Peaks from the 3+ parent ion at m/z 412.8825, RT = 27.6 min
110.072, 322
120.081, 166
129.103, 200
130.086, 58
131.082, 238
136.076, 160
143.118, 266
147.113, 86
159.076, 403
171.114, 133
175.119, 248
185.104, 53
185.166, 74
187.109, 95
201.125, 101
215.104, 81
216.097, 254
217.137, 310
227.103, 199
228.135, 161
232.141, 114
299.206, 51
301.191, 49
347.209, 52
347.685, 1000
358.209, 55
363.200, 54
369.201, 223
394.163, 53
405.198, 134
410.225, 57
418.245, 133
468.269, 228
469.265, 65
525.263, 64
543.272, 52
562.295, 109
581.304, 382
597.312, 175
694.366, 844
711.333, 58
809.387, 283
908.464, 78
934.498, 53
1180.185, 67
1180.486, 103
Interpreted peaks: y1 +R (175.119); y2 +G (232.141); y3 +H (369.201); y3^2+ (185.104); y4 +V (468.269); y5 +E (597.312); y6 +P (694.366); y6^2+ (347.685); y7 +D (809.387); y7^2+ (405.198); y8 +V (908.464); b2 +TG (159.076); b3 +G (216.097); b6 +LVD (543.272); b6-H2O (525.263); a2 (131.082); int GL-CO (143.118); int GL (171.114); int VD-CO (187.109); int VD (215.104); int PE (227.103); int GGL (228.135); imm. H (110.072)
Best candidate: TGGLVDPEVHGR (confidence 99%)
Modifications: none; Monoisotopic mass: 1235.6258 Da; Mass error: -0.1 ppm; Matched intensity: 69%; Bond coverage: 10 of 11; Protein: Desmoplakin (DSP, P15924); Location: 2733-2744; Taxon: Homo sapiens; Measured neutral mass: 1235.626 Da; Specificity: one end was not made by the enzyme

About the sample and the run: This one is from Homo sapiens. Conditions of this sample: material: skin. Digestion enzyme: trypsin. The mass spectrometer used was Orbitrap Exploris 480, with HCD as the fragmentation method.